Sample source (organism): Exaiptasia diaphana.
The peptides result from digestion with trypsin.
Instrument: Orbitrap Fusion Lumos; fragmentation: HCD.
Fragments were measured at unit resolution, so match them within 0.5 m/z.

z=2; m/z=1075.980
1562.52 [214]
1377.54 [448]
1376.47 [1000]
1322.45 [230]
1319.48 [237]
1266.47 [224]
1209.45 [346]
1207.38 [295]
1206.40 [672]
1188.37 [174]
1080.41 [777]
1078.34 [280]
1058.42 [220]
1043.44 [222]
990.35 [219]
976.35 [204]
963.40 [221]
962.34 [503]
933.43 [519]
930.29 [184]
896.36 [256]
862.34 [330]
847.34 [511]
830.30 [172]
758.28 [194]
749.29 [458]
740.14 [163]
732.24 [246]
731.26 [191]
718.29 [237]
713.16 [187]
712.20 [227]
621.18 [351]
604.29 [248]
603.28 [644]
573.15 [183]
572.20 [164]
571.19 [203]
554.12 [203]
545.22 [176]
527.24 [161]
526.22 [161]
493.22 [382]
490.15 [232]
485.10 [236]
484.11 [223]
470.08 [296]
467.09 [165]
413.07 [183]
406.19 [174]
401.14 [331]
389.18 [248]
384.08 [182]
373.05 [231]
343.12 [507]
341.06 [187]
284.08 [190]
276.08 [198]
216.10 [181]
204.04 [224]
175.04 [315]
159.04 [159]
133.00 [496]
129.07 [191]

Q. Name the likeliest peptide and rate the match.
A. GGDGNTSWGLEDDEDLTLTR
Estimated confidence: almost certain, 99%

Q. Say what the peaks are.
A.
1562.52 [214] y13
1377.54 [448] y12 isotope
1376.47 [1000] y12
1322.45 [230] none
1319.48 [237] y11
1266.47 [224] none
1209.45 [346] none
1207.38 [295] y10 isotope
1206.40 [672] y10
1188.37 [174] none
1080.41 [777] none
1078.34 [280] none
1058.42 [220] none
1043.44 [222] none
990.35 [219] none
976.35 [204] none
963.40 [221] y8 isotope
962.34 [503] y8
933.43 [519] y16 2+
930.29 [184] none
896.36 [256] none
862.34 [330] none
847.34 [511] y7
830.30 [172] y7-NH3
758.28 [194] b8-NH3
749.29 [458] none
740.14 [163] none
732.24 [246] none
731.26 [191] none
718.29 [237] y6
713.16 [187] none
712.20 [227] none
621.18 [351] none
604.29 [248] y5 isotope
603.28 [644] y5
573.15 [183] none
572.20 [164] none
571.19 [203] b7-H2O
554.12 [203] none
545.22 [176] none
527.24 [161] none
526.22 [161] none
493.22 [382] none
490.15 [232] y4
485.10 [236] b6-NH3
484.11 [223] b6-H2O
470.08 [296] none
467.09 [165] none
413.07 [183] none
406.19 [174] none
401.14 [331] b5
389.18 [248] y3
384.08 [182] b5-NH3
373.05 [231] a5
343.12 [507] none
341.06 [187] none
284.08 [190] none
276.08 [198] y2
216.10 [181] none
204.04 [224] none
175.04 [315] y1
159.04 [159] immonium W
133.00 [496] none
129.07 [191] none

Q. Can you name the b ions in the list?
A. b5.

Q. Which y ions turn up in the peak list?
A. y1, y2, y3, y4, y5, y6, y7, y8, y10, y11, y12, y13 and y16.

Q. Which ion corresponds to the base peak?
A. The ion y12 accounts for m/z 1376.47: the last 12 residues (GLEDDEDLTLTR), charge 1+.

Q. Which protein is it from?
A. UBC core domain-containing protein (A0A913XPV6), residues 26 to 45.